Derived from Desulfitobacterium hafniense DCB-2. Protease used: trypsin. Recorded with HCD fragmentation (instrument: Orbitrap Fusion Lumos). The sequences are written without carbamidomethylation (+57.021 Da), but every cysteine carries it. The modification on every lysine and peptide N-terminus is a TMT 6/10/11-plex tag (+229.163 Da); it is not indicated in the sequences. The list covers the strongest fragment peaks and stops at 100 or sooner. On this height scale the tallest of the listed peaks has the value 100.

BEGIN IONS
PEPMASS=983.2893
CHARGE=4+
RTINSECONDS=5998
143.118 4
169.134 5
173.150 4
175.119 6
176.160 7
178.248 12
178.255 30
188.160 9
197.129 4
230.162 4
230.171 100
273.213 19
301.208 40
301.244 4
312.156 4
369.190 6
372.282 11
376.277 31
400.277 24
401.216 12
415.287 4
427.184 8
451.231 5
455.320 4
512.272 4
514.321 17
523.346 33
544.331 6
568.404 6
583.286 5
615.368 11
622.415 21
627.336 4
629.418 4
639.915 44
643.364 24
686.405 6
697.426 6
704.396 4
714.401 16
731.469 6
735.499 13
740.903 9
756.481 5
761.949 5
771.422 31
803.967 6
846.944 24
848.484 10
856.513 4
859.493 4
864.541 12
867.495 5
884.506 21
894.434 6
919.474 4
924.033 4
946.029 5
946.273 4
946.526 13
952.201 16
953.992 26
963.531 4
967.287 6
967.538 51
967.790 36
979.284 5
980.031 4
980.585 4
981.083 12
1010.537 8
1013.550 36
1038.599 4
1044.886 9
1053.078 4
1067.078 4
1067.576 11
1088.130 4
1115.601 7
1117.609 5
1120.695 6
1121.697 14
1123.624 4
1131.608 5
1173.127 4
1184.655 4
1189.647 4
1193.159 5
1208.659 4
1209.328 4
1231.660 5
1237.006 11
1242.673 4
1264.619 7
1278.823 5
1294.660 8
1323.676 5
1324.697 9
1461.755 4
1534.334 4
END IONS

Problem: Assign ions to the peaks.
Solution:
376.277	y1 +K
523.346	y2 +F
622.415	y3 +V
735.499	y4 +L
864.541	y5 +E
1278.823	y7 +GK
639.915	y7^2+
697.426	y8^2+ +D
761.949	y9^2+ +E
301.208	b1 +A
400.277	b2 +V
514.321	b3 +N
643.364	b4 +E
714.401	b5 +A
771.422	b6 +G
884.506	b7 +I
1013.550	b8 +E
1324.697	b11 +PVD
740.903	b12^2+ +R
846.944	b14^2+ +PD
953.992	b16^2+ +VD
1010.537	b17^2+ +L
1067.078	b18^2+ +I
273.213	a1
372.282	a2
615.368	a4
686.405	a5
856.513	a7
967.287	prec-CH4SO^4+
169.134	PV-CO internal
197.129	PV internal
312.156	PVD internal
369.190	DRP internal
415.287	GK internal
427.184	PDVD internal
544.331	GKE internal
230.171	tag ion

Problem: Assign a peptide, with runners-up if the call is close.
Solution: AVNEAGIEPVDRPDVDLIQM(+15.99)EDGKELVFK (prob. 99%)

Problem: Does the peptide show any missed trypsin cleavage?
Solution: 1 missed: after K24.